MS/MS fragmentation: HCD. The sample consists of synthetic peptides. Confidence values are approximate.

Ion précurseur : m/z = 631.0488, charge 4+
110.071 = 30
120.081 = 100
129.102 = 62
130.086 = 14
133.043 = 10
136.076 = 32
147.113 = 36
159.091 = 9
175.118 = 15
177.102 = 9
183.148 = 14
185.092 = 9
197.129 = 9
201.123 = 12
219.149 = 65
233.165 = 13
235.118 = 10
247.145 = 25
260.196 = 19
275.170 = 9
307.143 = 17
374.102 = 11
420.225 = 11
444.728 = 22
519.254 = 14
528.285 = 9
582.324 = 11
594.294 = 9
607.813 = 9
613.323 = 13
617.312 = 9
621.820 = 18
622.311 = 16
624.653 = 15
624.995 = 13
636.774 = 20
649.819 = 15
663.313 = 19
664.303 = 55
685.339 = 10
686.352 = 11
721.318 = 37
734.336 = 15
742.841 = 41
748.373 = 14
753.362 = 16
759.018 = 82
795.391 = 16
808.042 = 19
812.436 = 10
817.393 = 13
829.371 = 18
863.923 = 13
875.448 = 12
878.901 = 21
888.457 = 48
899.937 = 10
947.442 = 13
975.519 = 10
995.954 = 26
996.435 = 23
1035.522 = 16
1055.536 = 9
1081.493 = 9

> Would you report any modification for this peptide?
Yes, the peptide has carbamidomethylation on C9, carbamidomethylation on C11 and carbamidomethylation on C21.

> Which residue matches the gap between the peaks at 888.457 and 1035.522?
The separation is 147.065, consistent with phenylalanine (F) at residue mass 147.068.

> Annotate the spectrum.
[(147.113, "y1 +K"), (307.143, "y2 +C[Carbamidomethyl]"), (420.225, "y3 +L"), (663.313, "y6 +GGE"), (888.457, "y8 +PK"), (444.728, "y8++"), (1035.522, "y9 +F"), (829.371, "y14++"), (878.901, "y15++ +V"), (947.442, "y16++ +H"), (995.954, "y17++ +P"), (664.303, "y17+++"), (1081.493, "y19++ +GN"), (721.318, "y19+++"), (759.018, "y20+++ +L"), (808.042, "y21+++ +F"), (247.145, "b2 +VF"), (129.102, "y1-H2O"), (130.086, "y1-NH3"), (748.373, "b7-NH3"), (219.149, "a2"), (235.118, "internal-PH"), (582.324, "internal-PKGGEL"), (110.071, "imm. H"), (120.081, "imm. F"), (133.043, "imm. C(cam)")]

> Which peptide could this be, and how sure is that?
VFLGNPHVC[Carbamidomethyl]NC[Carbamidomethyl]STFPKGGELC[Carbamidomethyl]K (confidence 99%)

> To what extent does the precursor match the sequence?
The mass error is -2.0 ppm, as the calculated m/z is 631.0501.

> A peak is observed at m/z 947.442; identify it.
The peak at m/z 947.442 is assigned to y16++, which represents the last 16 residues (HVCNCSTFPKGGELCK), charge 2+.

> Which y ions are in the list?
y1, y2, y3, y6, y8, y9, y14, y15, y16, y17, y19, y20 and y21.